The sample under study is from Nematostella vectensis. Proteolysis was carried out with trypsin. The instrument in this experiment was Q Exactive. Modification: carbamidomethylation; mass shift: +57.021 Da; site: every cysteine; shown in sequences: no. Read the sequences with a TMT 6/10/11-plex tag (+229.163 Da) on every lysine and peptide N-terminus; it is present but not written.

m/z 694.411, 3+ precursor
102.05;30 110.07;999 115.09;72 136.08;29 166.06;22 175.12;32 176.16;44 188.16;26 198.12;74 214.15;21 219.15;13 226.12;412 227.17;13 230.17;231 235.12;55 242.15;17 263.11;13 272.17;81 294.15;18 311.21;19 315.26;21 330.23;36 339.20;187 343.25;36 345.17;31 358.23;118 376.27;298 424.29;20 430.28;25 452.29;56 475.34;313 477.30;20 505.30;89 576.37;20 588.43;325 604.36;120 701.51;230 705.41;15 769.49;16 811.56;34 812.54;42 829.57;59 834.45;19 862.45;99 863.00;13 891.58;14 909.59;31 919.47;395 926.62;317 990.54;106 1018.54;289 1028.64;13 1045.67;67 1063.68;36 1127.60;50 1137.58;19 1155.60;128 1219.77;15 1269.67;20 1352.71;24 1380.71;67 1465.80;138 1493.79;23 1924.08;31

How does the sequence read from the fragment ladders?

Neutral precursor mass: 2080.211 Da, from m/z 694.411 at charge 3+.

y ladder from the C-terminus, baseline water + proton = 19.018:
y1 376.27: +357.25 = K(+229.16)
y2 475.34: +99.07 = V
y3 588.43: +113.09 = L/I
y4 701.51: +113.08 = L/I
y5 829.57: +128.06 = Q
y6 926.62: +97.05 = P
y7 1063.68: +137.06 = H
y? 1219.77: +156.09 = a gap that fits R, or G + V (order open)
From the last y ion to the intact peptide (MH+): 861.45 = a gap (residues unknown)

The b series is read from the N-terminus and starts from a proton (1.007):
b1 358.23: +357.22 = Q with the terminal +229.16
b2 505.30: +147.07 = F
b3 604.36: +99.06 = V
b5 862.45: +258.09 = a mass that would fit E + E
b6 919.47: +57.02 = G
b7 1018.54: +99.07 = V
b8 1155.60: +137.06 = H
b10 1380.71: +225.11 = a gap that fits P + Q (order open)
b11 1493.79: +113.08 = L/I
MH+ minus water minus the last b ion: 569.42 = a gap (residues unknown)

So far the sequence reads QFV[gap 258.09]GVHPQLLVK, with masses in place of the unread parts. Leu and Ile weigh the same, so both are written L.

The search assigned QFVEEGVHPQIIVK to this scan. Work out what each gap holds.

Gap 258.09 -> EE (258.085)
Total: 2080.209 Da calculated, 2080.211 Da from the precursor.

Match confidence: 0.99
Annotated peaks: 110.07 (Imm-H), 226.12 (int. PQ), 919.47 (b6+), 588.43 (y3+), 926.62 (y6+), 475.34 (y2+), 376.27 (y1+), 1018.54 (b7+), 230.17 (cleaved tag), 701.51 (y4+), 339.20 (int. PQI), 1465.80 (a11+), 1155.60 (b8+), 604.36 (b3+), 358.23 (b1+), 990.54 (a7+), 862.45 (b5+), 505.30 (b2+), 198.12 (int. PQ-CO), 1380.71 (b10+), 829.57 (y5+), 452.29 (int. PQII), 235.12 (int. HP), 1127.60 (a8+), 812.54 (y5-NH3+), 1063.68 (y7+), 330.23 (a1+), 909.59 (y6-NH3+), 102.05 (Imm-E), 1352.71 (a10+), 1493.79 (b11+), 214.15 (int. QI-CO), 576.37 (a3+), 477.30 (a2+), 834.45 (a5+), 1137.58 (b8-H2O+), 294.15 (int. GVH), 242.15 (int. QI), 1219.77 (y9+), 227.17 (int. II)